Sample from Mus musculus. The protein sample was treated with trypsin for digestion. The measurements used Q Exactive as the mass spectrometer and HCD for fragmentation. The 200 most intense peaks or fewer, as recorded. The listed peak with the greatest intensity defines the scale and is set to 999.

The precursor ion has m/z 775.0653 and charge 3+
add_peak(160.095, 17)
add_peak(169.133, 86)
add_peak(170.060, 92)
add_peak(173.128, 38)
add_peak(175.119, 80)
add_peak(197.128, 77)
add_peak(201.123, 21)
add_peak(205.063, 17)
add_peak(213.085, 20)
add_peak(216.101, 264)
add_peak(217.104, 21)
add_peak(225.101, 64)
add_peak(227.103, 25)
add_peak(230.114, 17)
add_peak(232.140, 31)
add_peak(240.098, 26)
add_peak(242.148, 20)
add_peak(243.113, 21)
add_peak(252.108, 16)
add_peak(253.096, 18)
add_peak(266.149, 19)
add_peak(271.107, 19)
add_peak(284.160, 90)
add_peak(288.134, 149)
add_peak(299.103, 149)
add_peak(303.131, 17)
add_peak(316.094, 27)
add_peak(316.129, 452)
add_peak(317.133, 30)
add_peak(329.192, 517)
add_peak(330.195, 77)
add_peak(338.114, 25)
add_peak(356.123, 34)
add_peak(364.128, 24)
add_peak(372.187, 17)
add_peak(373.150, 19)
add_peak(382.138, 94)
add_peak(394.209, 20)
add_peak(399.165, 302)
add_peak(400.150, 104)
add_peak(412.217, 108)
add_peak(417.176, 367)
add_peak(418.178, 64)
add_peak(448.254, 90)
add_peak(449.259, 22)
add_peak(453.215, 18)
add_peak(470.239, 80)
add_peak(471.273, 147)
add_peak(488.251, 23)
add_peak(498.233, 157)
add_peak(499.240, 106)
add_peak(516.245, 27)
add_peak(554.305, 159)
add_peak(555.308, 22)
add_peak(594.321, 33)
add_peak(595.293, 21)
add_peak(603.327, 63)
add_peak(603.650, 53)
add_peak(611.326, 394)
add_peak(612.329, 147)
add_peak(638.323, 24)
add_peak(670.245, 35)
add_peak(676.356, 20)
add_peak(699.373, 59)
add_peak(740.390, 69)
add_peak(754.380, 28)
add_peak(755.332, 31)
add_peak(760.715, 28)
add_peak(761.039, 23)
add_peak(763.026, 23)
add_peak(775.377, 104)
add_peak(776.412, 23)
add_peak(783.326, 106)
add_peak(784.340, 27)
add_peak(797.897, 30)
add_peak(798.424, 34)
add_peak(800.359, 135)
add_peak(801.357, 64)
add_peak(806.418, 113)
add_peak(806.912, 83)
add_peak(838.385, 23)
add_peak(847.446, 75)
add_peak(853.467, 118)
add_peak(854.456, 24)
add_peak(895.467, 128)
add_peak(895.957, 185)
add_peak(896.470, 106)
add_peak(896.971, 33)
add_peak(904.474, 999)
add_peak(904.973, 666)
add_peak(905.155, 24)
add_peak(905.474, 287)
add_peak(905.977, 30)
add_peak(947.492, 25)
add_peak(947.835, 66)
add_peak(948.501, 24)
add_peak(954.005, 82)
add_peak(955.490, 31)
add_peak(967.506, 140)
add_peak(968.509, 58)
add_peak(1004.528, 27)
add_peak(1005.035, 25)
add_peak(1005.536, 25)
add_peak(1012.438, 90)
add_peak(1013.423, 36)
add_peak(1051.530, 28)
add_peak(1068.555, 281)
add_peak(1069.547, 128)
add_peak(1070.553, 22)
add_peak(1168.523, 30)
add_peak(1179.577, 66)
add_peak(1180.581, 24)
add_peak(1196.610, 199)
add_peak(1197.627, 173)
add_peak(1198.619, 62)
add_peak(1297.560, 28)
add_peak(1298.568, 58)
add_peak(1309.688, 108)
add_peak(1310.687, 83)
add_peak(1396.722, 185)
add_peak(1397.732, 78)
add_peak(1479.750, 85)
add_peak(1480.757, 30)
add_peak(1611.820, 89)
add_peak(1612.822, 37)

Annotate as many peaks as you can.
mz,ion
169.133,internal-VP-CO
173.128,internal-TV-CO
175.119,y1+
197.128,internal-VP
201.123,internal-TV
230.114,internal-QT
232.140,y2+
242.148,internal-LQ
266.149,internal-PVS-H2O
284.160,internal-PVS
288.134,a2+
303.131,internal-SQS
316.129,b2+
317.133,b2+ iso1
329.192,y3+
330.195,y3+ iso1
399.165,b3-H2O+
412.217,internal-PVSQ
417.176,b3+
418.178,b3+ iso1
488.251,a4+
498.233,b4-H2O+
499.240,b4-H2O+ iso1
516.245,b4+
554.305,y5+
555.308,y5+ iso1
595.293,b5-H2O+
611.326,y6+
612.329,y6+ iso1
754.380,y13-NH3++
797.897,y14-NH3++
806.418,y14++
853.467,y7+
895.467,y16-H2O++
895.957,y16-NH3++
904.474,y16++
904.973,y16++ iso1
905.474,y16++ iso2
905.977,y16++ iso3
954.005,y17++
967.506,y8+
968.509,y8+ iso1
1004.528,y18++
1005.035,y18++ iso1
1005.536,y18++ iso2
1051.530,y9-NH3+
1068.555,y9+
1179.577,y10-NH3+
1180.581,y10-NH3+ iso1
1196.610,y10+
1309.688,y11+
1310.687,y11+ iso1
1396.722,y12+
1397.732,y12+ iso1
1611.820,y14+
1612.822,y14+ iso1

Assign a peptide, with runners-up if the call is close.
WETVPVSQSLQTNK[GG]GPQPGR
Confidence in the match: firm, 99%
Other possibilities: none in contention

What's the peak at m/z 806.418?
The peak at m/z 806.418 is y14++: the last 14 residues (SQSLQTNKGPQPGR), charge 2+.

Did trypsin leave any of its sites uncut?
None.

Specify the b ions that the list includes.
b2, b3 and b4.

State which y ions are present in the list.
y1, y2, y3, y5, y6, y7, y8, y9, y10, y11, y12, y14, y16, y17 and y18.